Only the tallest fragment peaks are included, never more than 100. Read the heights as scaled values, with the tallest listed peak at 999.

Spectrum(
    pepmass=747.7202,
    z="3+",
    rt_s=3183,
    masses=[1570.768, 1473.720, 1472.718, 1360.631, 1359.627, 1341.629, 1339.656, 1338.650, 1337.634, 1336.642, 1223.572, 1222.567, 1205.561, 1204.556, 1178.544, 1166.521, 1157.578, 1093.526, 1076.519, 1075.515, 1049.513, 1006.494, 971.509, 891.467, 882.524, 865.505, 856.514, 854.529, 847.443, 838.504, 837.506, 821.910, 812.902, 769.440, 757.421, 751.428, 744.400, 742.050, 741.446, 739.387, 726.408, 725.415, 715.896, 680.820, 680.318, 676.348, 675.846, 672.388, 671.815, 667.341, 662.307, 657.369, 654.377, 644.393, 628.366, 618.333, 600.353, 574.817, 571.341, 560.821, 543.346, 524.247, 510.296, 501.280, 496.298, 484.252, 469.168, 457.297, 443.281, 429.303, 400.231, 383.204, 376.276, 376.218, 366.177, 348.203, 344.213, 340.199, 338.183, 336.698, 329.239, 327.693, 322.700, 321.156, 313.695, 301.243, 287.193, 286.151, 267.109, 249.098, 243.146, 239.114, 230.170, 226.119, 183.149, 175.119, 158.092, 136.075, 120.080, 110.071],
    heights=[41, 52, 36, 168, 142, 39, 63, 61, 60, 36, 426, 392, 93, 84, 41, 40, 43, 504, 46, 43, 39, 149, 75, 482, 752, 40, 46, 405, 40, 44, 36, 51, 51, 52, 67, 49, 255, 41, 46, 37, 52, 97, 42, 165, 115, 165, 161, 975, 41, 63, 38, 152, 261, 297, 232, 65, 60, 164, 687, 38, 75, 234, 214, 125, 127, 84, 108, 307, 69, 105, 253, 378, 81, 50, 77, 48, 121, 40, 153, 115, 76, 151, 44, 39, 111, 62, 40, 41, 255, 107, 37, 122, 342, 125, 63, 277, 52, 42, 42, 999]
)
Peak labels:
m/z 110.071: imm(H)
m/z 120.080: imm(F)
m/z 158.092: y1-NH3
m/z 175.119: y1
m/z 226.119: int PQ
m/z 230.170: intact tag
m/z 239.114: int HE-CO
m/z 249.098: int HE-H2O
m/z 267.109: int HE
m/z 286.151: y2-NH3
m/z 287.193: b1
m/z 344.213: b2
m/z 348.203: int PLH
m/z 383.204: y3-NH3
m/z 400.231: y3
m/z 429.303: a3
m/z 457.297: b3
m/z 469.168: int HESD
m/z 484.252: y4-NH3
m/z 501.280: y4
m/z 510.296: b8++
m/z 543.346: a4
m/z 571.341: b4
m/z 574.817: b9++
m/z 600.353: y5
m/z 618.333: b10++
m/z 644.393: a5
m/z 654.377: b5-H2O
m/z 657.369: y6
m/z 672.388: b5
m/z 675.846: b11++
m/z 676.348: b11++ isotope
m/z 680.318: y12++
m/z 680.820: y12++ isotope
m/z 741.446: a6
m/z 742.050: precursor-NH3+++
m/z 744.400: y7
m/z 751.428: b6-H2O
m/z 769.440: b6
m/z 812.902: b14-NH3++
m/z 854.529: a7
m/z 865.505: b7-NH3
m/z 882.524: b7
m/z 891.467: y8
m/z 1006.494: y9
m/z 1075.515: y10-H2O
m/z 1076.519: y10-H2O isotope
m/z 1093.526: y10
m/z 1204.556: y11-H2O
m/z 1205.561: y11-H2O isotope
m/z 1222.567: y11
m/z 1223.572: y11 isotope
m/z 1341.629: y12-H2O
m/z 1359.627: y12
m/z 1360.631: y12 isotope
m/z 1472.718: y13
m/z 1473.720: y13 isotope
Sequence: [TMT6plex]-GGLNTPLHESDFSGVTPQR
Probability correct: 99%
Monoisotopic mass: 2240.1388 Da
Precursor mass error: -0.0 ppm
Matched intensity: 80%
Bond coverage: 17 of 18
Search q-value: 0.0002

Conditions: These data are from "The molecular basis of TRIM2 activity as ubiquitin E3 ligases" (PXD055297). The study's record names Homo sapiens and Mus musculus. Experimental condition: method: TMT isobaric labelling, high pH reversed-phase fractionation, nanoLC-MS/MS DDA; fraction: fraction 10. Digestion protease: trypsin. The data were collected using HCD fragmentation.